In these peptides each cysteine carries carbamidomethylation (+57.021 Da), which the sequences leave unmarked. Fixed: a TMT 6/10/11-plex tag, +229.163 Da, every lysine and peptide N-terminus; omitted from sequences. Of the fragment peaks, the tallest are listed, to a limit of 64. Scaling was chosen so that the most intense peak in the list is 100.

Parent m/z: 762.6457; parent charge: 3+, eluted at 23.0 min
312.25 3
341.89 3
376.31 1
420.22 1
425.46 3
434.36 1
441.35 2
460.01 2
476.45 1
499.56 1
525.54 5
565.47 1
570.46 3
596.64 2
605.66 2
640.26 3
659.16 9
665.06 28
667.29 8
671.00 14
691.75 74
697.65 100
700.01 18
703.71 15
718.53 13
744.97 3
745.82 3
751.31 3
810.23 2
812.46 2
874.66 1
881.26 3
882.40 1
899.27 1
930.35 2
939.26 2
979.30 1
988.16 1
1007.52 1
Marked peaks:
312.25 y2 +HR
744.97 y11-H2O^2
341.89 b4-H3PO4^2
425.46 b5-H3PO4^2
525.54 b7-H3PO4^2
Candidates:
1. RLS(ph)NS(ph)SLCS(ph)IEEEHR [speculative, 30%]
2. RLS(ph)NS(ph)S(ph)LCSIEEEHR [speculative, 25%]
3. RLS(ph)NSS(ph)LCS(ph)IEEEHR [speculative, 25%]
4. RLSNS(ph)S(ph)LCS(ph)IEEEHR [speculative, 10%]
The doubt is over which residue is modified.
From protein: Ral GTPase-activating protein subunit alpha-2 (RALGAPA2, Q2PPJ7); Protein positions: 371-385; Taxon: Homo sapiens

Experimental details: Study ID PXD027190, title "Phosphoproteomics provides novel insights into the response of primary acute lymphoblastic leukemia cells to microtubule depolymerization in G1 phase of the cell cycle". organism=Homo sapiens. The study asks which protein expression and phosphorylation changes follow microtubule depolymerization by vincristine in G1-phase primary acute lymphoblastic leukemia cells. Elutriated G1 cells were treated with vehicle or vincristine for 12 h, with or without palbociclib pretreatment to block death induction, in biological triplicate and measured by TMT-multiplexed phosphoproteomics and total proteomics. Sample conditions: strain: ALL-5 primary acute lymphoblastic leukemia cells; material: cells (G1 phase, elutriated); health: acute lymphoblastic leukemia; medium: Iscove's Modified Dulbecco's Medium with supplements; extract: phosphopeptide enriched (TiO2 and Fe-NTA). enzyme=trypsin. Data were collected on Orbitrap Fusion Lumos. Fragment masses are of low resolution, good to about 0.5 m/z.